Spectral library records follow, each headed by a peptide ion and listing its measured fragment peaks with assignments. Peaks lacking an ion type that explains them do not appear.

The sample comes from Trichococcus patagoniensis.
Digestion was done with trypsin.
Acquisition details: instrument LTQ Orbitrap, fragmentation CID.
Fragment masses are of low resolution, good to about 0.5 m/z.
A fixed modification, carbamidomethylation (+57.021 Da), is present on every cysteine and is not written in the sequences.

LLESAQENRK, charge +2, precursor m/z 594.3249
[1056.57, 5%] <y9-H2O+>
[962.60, 9%] <y8+ 13C>
[961.48, 59%] <y8+>
[833.21, 17%] <y7+ 13C>
[832.26, 48%] <y7+>
[815.34, 11%] <y7-NH3+>
[771.46, 4%] <b7+>
[745.35, 24%] <y6+>
[728.20, 6%] <y6-NH3+>
[675.34, 4%] <y5+ 13C>
[674.34, 38%] <y5+>
[585.42, 50%] <precursor-H2O++>
[546.27, 19%] <y4+>
[537.97, 48%] <y9++>
[528.90, 17%] <y9-H2O++>
[486.17, 4%] <a5+>
[481.40, 100%] <y8++>
[472.28, 44%] <y8-H2O++>
[417.06, 57%] <y3+>
[226.99, 5%] <b2+>
Match probability: 99%

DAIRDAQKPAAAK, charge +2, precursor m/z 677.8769
[1208.53, 4%] <b12+>
[1137.62, 13%] <b11+>
[1066.48, 13%] <b10+>
[899.37, 16%] <y9+>
[898.41, 53%] <b8+>
[881.30, 10%] <b8-NH3+ or y9-H2O+>
[771.28, 13%] <b7+ 13C>
[770.30, 38%] <b7+>
[742.30, 4%] <a7+>
[668.70, 100%] <precursor-H2O++>
[642.16, 4%] <b6+>
[620.31, 59%] <y12++>
[604.83, 25%] <b12++>
[585.13, 10%] <y11++ or y6+>
[571.11, 14%] <b5+>
[457.99, 4%] <y5+ 13C>
[457.15, 36%] <y5+>
[456.26, 7%] <b4+>
[439.18, 27%] <b4-NH3+ or y5-H2O+>
Match probability: 99%

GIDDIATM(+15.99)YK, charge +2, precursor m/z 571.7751
[996.15, 21%] <b9+>
[972.25, 100%] <y8+>
[857.38, 42%] <y7+>
[833.19, 25%] <b8+>
[815.23, 18%] <b8-H2O+>
[742.28, 40%] <y6+>
[629.25, 91%] <y5+>
[585.07, 10%] <b6+>
[562.79, 60%] <precursor-H2O++>
[559.18, 15%] <y4+ 13C>
[558.16, 59%] <y4+>
[513.91, 90%] <b5+>
[401.05, 19%] <b4+>
[310.01, 9%] <y2+>
Match probability: 99%

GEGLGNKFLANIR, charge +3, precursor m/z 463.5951
[803.33, 3%] <b8+>
[601.72, 100%] <y11++>
[586.32, 12%] <y5+>
[573.18, 6%] <y10++>
[516.86, 47%] <y9++>
[488.36, 3%] <y8++>
[474.30, 1%] <y4+ 13C>
[473.24, 29%] <y4+>
[449.83, 22%] <b9-H2O++>
[444.79, 21%] <y12+++>
[401.95, 18%] <b8++ or y11+++>
[243.99, 3%] <b3+>
[186.91, 7%] <b2+>
[158.93, 5%] <a2+>
Match probability: 99%